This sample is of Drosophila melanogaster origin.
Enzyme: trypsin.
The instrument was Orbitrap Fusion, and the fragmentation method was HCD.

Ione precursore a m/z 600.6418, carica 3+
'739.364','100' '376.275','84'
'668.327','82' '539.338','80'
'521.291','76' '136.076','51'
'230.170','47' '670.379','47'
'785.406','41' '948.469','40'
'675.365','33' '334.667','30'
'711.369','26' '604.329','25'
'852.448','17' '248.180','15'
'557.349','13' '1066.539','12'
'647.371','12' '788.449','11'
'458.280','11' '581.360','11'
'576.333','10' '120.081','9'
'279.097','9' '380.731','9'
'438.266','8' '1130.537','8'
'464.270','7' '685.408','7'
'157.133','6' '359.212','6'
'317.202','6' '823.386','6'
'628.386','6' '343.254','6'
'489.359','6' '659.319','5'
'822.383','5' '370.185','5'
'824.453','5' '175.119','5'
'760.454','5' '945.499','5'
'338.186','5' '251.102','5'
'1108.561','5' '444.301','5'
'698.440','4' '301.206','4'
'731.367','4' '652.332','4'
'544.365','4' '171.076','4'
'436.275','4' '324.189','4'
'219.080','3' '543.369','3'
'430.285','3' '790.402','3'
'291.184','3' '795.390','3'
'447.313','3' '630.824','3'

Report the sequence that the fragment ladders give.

With a charge of 3+, the precursor at m/z 600.6418 amounts to 1798.904 Da as a neutral molecule.

y ions read from the C-terminal end; the starting point is water plus a proton (19.018):
y1 376.275: +357.257 = K(+229.16)
y2 539.338: +163.063 = Y
y3 670.379: +131.041 = M
y4 785.406: +115.027 = D
y5 948.469: +163.063 = Y
Taking the last y ion from MH+ leaves 851.44 = an unassigned stretch

Reading from the N-terminal end, the b series starts at a proton (1.007):
b1 317.202: +316.195 = S with the terminal +229.16
b2 464.270: +147.068 = F
b3 521.291: +57.021 = G
b4 668.327: +147.036 = M(+15.99)
b5 739.364: +71.037 = A
b6 852.448: +113.084 = L/I
b8 1130.537: +278.089 = a gap consistent with D + Y, or F + M, or M + M(+15.99)
Difference between MH+ less water and the last b ion: 651.36 = an unassigned stretch

(+229.16)-SFGM(+15.99)AIYDMYK(+229.16) matches; calculated mass 1798.904 Da. Note that the steps do not separate L from I.

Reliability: secure, 99%
Annotated peaks: 739.364 -> b5, 376.275 -> y1, 668.327 -> b4, 539.338 -> y2, 521.291 -> b3, 136.076 -> Imm-Y, 230.170 -> whole tag, 670.379 -> y3, 785.406 -> y4, 948.469 -> y5, 675.365 -> b5-CH4SO, 711.369 -> a5, 604.329 -> b4-CH4SO, 852.448 -> b6, 1066.539 -> b8-CH4SO, 788.449 -> b6-CH4SO, 120.081 -> Imm-F, 279.097 -> internal YD, 1130.537 -> b8, 464.270 -> b2, 317.202 -> b1, 824.453 -> a6, 251.102 -> internal YD-CO, 436.275 -> a2, 219.080 -> internal M(+15.99)A